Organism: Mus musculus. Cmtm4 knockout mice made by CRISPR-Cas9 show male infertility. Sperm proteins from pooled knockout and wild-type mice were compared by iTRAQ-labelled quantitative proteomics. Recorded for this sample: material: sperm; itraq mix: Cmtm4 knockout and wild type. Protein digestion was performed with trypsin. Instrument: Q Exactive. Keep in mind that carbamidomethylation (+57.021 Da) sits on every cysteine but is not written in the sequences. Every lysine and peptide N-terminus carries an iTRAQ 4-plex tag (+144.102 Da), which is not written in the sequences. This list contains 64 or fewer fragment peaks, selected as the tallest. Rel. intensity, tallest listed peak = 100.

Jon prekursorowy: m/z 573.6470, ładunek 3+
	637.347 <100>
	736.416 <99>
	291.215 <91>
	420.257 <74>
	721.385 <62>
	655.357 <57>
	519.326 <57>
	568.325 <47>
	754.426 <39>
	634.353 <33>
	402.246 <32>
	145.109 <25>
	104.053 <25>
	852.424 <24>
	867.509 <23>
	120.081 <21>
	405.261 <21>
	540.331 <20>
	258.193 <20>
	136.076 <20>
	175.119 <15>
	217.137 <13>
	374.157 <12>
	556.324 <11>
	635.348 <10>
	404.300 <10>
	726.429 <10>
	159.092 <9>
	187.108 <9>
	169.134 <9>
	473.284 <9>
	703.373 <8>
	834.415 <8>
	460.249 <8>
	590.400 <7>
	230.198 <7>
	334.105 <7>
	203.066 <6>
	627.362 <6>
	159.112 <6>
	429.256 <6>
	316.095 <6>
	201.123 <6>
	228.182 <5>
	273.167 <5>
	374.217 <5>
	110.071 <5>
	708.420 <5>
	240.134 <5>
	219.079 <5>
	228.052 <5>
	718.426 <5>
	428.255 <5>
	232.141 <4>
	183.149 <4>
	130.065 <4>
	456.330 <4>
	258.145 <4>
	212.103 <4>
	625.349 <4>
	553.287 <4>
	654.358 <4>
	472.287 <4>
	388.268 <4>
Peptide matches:
#1 LFYSVLMSDVEK (0.99)
Modifications: only the fixed ones
Elemental formula: C74[13C]6H127N15[15N]2O22S
Matched intensity: 82%
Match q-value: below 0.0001
Species: Mus musculus
Precursor neutral mass: 1717.919 Da
Residues the ladder does not order: none
Explained peaks: y1 at 291.215, y2 at 420.257, y3 at 519.326, y4 at 634.353, y5 at 721.385, y6 at 852.424, b1 at 258.193, b2 at 405.261, b3 at 568.325, b4 at 655.357, b5 at 754.426, b6 at 867.509, y2-H2O at 402.246, y5-H2O at 703.373, y6-H2O at 834.415, b4-H2O at 637.347, b5-H2O at 736.416, a1 at 230.198, a3 at 540.331, a4 at 627.362, a5 at 726.429, internal SV-CO at 159.112, internal SV at 187.108, internal SD at 203.066, internal MS at 219.079, internal MSD-H2O at 316.095, internal MSD at 334.105, imm. M at 104.053, imm. F at 120.081, imm. Y at 136.076, tag ion at 145.109